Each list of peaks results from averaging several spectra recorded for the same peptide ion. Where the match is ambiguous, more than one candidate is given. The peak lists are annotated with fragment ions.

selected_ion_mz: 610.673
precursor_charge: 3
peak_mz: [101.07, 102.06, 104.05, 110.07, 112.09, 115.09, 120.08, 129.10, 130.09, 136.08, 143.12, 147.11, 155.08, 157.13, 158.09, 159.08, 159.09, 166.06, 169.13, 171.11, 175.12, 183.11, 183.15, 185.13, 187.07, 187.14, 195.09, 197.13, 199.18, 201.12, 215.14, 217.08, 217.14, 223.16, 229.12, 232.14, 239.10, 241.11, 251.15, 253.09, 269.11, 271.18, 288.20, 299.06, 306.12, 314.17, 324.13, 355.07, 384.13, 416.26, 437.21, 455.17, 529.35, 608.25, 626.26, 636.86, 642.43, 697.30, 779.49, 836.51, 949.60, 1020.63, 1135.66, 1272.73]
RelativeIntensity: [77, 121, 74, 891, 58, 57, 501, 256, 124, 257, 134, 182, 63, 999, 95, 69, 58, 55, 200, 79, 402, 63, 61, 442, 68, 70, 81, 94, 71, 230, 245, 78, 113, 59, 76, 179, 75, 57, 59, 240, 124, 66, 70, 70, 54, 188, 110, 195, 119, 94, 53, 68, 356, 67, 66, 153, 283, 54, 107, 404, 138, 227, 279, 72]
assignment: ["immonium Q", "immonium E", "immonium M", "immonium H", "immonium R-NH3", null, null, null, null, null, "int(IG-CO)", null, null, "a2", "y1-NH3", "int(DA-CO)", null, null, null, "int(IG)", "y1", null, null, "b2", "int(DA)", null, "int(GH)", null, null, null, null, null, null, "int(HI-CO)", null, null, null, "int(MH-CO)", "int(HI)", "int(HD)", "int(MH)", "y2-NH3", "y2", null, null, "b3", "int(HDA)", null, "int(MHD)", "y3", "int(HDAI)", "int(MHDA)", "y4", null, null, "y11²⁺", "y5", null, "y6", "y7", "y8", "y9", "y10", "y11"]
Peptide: AIELMHDAIGHILQLR, probability 99%
Modified residues: none | Chemical formula: C81H136N24O22S | Theoretical neutral mass: 1828.9982 Da | Intensity explained: 66% | From protein: Acetylornithine deacetylase (argE, P23908) | Residues the ladder does not order: A1-I2, L4-M5

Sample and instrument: Organism(s): Escherichia coli. These are HCD spectra.